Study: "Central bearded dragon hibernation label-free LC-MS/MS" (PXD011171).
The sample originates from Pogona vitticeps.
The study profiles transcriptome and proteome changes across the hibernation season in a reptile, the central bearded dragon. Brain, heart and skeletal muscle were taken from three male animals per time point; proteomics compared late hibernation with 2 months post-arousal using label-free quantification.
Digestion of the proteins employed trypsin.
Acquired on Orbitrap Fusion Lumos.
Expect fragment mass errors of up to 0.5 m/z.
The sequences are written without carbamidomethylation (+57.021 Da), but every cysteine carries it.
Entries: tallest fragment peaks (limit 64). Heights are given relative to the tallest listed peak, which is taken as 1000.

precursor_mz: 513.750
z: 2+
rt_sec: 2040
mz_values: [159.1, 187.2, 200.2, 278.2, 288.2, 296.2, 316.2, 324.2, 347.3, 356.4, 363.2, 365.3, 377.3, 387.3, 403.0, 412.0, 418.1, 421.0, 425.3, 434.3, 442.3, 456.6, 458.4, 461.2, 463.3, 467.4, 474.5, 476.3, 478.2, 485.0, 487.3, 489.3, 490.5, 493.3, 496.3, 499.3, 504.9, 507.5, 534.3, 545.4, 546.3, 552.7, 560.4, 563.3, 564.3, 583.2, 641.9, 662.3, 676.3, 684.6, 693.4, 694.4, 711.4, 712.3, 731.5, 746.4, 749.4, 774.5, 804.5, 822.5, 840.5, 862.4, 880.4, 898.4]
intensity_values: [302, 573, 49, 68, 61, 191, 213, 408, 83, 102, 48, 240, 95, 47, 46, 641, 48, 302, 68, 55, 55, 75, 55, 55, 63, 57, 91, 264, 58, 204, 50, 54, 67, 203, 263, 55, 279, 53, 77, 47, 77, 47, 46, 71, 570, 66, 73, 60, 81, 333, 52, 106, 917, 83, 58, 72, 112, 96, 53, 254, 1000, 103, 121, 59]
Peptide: GEEFAKSMK - very strong
PTMs: none
Molecular formula: C44H71N11O15S
Calculated mass: 1025.4852 Da
Bond coverage: 7 of 8
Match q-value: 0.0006
Taxon: Pogona vitticeps
Neutral mass: 1025.485 Da
Matched peaks:
m/z 278.2: y2
m/z 365.3: y3
m/z 493.3: y4
m/z 564.3: y5
m/z 711.4: y6
m/z 356.4: y6(2+)
m/z 840.5: y7
m/z 421.0: y7(2+)
m/z 187.2: b2
m/z 316.2: b3
m/z 463.3: b4
m/z 534.3: b5
m/z 662.3: b6
m/z 749.4: b7
m/z 880.4: b8
m/z 546.3: y5-18
m/z 693.4: y6-18
m/z 694.4: y6-17
m/z 822.5: y7-18
m/z 731.5: b7-18
m/z 862.4: b8-18
m/z 159.1: a2
m/z 288.2: a3
m/z 347.3: y3-18 or y6-18(2+)
m/z 476.3: y4-17 or y8-18(2+)
m/z 504.9: precursor-18(2+)
m/z 712.3: y6 isotope